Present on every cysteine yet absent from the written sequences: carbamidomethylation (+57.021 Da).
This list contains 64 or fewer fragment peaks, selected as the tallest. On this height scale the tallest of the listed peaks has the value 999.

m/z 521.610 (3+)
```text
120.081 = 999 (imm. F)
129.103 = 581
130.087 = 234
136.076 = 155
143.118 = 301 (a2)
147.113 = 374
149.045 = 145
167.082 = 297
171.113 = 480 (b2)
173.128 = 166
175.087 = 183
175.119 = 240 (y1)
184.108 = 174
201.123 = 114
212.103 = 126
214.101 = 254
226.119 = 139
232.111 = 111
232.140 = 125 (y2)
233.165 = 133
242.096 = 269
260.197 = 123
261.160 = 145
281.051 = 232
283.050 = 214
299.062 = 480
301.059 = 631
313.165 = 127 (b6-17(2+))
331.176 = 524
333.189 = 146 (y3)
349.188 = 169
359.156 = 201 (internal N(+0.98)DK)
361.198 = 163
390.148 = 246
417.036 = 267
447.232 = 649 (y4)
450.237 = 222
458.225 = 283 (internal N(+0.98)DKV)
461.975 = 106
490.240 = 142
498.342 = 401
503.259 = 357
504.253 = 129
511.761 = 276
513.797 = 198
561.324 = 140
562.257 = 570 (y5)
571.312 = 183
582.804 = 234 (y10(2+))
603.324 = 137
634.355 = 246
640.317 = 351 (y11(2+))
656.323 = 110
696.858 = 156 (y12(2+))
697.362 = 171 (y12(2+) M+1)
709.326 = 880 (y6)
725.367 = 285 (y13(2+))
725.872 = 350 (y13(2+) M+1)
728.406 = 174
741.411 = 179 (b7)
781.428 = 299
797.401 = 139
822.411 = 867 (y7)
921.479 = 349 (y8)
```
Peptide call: LGLN(+0.98)DKVLFDNTGR (99%)
Modifications: deamidation on N4
Theoretical neutral mass: 1561.8100 Da
Explained intensity: 44%
Backbone bonds with an ion: 12 of 13
Taxon: Homo sapiens
Measured neutral mass: 1561.808 Da
Stretches of unproven order: D5-K6

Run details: The sample material stems from Homo sapiens. Digestion was done with trypsin. Which fragmentation method? HCD.